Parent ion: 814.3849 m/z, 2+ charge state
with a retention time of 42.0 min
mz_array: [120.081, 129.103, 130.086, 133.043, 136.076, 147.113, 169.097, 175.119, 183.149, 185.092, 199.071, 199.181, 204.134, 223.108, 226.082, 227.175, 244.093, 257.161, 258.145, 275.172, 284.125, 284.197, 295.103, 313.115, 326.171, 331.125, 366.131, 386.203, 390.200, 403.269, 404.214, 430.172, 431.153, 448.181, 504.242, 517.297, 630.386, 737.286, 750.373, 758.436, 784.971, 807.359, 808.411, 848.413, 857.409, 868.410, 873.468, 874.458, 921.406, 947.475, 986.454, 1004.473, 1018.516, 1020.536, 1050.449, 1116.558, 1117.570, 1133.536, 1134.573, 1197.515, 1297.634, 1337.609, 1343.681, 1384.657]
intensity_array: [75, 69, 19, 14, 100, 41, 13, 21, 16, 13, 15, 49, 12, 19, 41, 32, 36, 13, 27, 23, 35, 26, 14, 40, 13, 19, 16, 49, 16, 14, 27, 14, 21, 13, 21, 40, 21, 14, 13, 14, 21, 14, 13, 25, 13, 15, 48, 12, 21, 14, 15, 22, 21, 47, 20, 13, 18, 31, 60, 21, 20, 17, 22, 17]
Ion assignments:
mz,ion
120.081,F immonium
129.103,y1-H2O
130.086,y1-NH3
136.076,Y immonium
147.113,y1
199.181,internal LL-CO
226.082,b2-H2O
227.175,internal LL
244.093,b2
257.161,y2-H2O
258.145,y2-NH3
275.172,y2
313.115,b3-H2O
331.125,b3
386.203,y3-H2O
404.214,y3
504.242,internal FDQL
517.297,y4
630.386,y5
737.286,b6-H2O
758.436,y6
873.468,y7
1020.536,y8
1134.573,y9
1297.634,y10
Proposed sequence: ENSYNFDQLLEQK [confident]
Modified residues: none
Molecular formula: C71H106N18O26
Mass error: +1.6 ppm
Explained intensity: 58%
Backbone bonds with an ion: 11 of 12
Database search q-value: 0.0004
Neutral mass: 1626.755 Da
Order not shown by the fragments: E1-N2

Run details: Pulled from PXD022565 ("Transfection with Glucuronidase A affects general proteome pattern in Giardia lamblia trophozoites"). The sample under study is from Giardia duodenalis assemblage B. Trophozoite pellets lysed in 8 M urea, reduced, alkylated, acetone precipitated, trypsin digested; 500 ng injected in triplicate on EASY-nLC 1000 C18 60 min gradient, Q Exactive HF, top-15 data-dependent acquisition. Conditions of this sample: strain: WBC6; material: trophozoites; genotype: wild type (untransfected); medium: modified TYI-S-33. The digestion used trypsin. Tandem mass spectra were obtained on Q Exactive HF by means of HCD fragmentation.